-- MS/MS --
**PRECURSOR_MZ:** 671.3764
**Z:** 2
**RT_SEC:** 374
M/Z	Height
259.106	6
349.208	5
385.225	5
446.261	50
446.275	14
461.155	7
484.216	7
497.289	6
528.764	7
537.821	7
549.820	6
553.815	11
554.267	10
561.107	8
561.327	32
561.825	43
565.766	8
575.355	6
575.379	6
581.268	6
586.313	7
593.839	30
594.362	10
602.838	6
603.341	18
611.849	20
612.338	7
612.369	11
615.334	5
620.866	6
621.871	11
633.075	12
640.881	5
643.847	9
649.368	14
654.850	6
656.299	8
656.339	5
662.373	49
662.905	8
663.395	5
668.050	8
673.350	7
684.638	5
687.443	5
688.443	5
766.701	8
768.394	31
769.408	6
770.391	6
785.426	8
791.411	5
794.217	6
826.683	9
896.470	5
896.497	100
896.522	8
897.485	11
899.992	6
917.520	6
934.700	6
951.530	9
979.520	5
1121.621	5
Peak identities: {"349.21": "y3", "446.26": "y4", "687.44": "y6", "917.52": "y8", "554.27": "b5", "768.39": "b7", "896.50": "b8", "1121.62": "b10", "561.33": "b10²⁺", "611.85": "b11²⁺", "602.84": "b11-H2O²⁺", "603.34": "b11-NH3²⁺", "662.37": "precursor-H2O²⁺", "561.83": "b10²⁺ iso1"}
Peptide candidates:
* GRNPETLKPKTT	99%
Modifications: none
Molecular formula: C57H100N18O19
Mass error: -2.2 ppm
Explained intensity: 49%
Backbone bonds with an ion: 8 of 11
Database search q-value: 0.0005
Measured neutral mass: 1340.738 Da
Stretches of unproven order: G1-P4

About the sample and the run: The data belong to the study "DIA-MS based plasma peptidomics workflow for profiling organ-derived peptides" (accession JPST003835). organism=Mus musculus. Experimental condition: material: liver; extract: endogenous peptide extract. Note that the peptides were measured with no protease digestion. Instrument | timsTOF HT.